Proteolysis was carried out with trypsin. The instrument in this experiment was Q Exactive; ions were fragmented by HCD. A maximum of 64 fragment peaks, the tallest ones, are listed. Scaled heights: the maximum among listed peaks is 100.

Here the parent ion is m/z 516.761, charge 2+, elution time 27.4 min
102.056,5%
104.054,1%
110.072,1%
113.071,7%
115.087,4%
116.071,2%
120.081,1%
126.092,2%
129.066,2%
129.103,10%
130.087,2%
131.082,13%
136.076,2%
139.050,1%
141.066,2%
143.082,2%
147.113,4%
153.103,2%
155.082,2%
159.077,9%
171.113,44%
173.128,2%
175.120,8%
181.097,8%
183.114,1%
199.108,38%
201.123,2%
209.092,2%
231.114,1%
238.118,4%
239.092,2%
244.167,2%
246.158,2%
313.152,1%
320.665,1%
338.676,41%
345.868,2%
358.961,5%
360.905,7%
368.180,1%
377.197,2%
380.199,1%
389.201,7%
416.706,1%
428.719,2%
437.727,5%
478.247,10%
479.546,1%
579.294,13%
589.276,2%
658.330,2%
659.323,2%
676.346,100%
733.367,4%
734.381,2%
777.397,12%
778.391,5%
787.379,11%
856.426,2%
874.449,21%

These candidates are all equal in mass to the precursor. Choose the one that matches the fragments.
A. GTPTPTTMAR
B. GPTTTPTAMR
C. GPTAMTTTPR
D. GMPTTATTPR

GTPTPTTMAR, choice A.

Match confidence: 99%
Annotation: 175.120 y_1 +R, 246.158 y_2 +A, 377.197 y_3 +M, 478.247 y_4 +T, 579.294 y_5 +T, 676.346 y_6 +P, 338.676 y_6^2, 777.397 y_7 +T, 389.201 y_7^2, 874.449 y_8 +P, 437.727 y_8^2, 159.077 b_2 +GT, 787.379 b_8, 658.330 y_6-18, 659.323 y_6-17, 380.199 y_7-18^2, 856.426 y_8-18, 428.719 y_8-18^2, 141.066 b_2-18, 238.118 b_3-18, 131.082 a_2, 171.113 int TP-28, 181.097 int TP-18, 199.108 int TP, 104.054 immonium M